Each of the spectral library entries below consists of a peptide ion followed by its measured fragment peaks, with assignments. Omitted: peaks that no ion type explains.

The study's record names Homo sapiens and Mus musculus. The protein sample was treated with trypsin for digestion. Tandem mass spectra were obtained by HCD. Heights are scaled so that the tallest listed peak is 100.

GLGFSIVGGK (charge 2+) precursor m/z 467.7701
120.081	62	Imm-F
129.102	27	y1-18
130.086	13	y1-17
143.118	100	a2
147.113	22	y1
171.113	25	b2
185.165	17	internal IV-28
187.108	15	y2-17
204.134	13	y2
213.160	8	internal IV
228.134	10	b3
261.156	22	y3
360.226	19	y4
405.211	5	internal LGFS
458.766	7	prec-18^2+
560.339	24	y6
674.385	6	b7
707.411	9	y7
764.430	65	y8
Confidence in the match: almost certain